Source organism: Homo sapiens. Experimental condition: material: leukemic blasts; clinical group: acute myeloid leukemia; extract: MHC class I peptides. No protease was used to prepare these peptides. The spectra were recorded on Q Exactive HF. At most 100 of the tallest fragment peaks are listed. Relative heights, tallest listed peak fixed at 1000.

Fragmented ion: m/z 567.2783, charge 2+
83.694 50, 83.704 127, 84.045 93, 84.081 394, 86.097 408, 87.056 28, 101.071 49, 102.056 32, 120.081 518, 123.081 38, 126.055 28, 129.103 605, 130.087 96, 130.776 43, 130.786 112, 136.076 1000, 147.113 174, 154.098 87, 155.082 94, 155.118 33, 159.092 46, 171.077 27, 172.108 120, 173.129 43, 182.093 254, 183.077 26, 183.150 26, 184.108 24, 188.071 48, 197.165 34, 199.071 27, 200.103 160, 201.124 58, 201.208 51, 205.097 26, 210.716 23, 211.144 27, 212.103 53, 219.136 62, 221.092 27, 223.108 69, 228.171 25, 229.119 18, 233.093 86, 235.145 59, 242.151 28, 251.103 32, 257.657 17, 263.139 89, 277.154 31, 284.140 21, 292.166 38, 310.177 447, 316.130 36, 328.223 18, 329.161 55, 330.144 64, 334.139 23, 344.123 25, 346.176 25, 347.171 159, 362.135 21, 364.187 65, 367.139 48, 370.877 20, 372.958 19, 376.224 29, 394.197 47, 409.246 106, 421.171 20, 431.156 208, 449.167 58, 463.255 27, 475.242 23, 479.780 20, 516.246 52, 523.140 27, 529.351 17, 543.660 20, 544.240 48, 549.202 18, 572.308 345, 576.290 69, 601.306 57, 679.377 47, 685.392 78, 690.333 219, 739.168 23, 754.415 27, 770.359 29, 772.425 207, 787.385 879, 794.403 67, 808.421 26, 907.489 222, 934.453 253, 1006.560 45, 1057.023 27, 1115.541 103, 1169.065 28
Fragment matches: 84.045 Imm-Q-NH3, 87.056 Imm-N, 101.071 a1+, 120.081 Imm-F, 159.092 Imm-W, 172.108 a2+, 182.093 b2-H2O+, 183.077 b2-NH3+, 200.103 b2+, 205.097 y1+, 329.161 b3-H2O+, 330.144 b3-NH3+, 347.171 b3+, 394.197 y6++, 475.242 y3+, 576.290 y4+, 690.333 y5+, 770.359 y6-NH3+, 787.385 y6+, 934.453 y7+
Assignment: QAFPNTNRW [secure]
Mods: none | Precursor error: +0.6 ppm | Cleavages seen: 6 of 8 | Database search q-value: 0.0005 | Measured neutral mass: 1132.542 Da | Order taken from the database: Q1-A2, N7-R8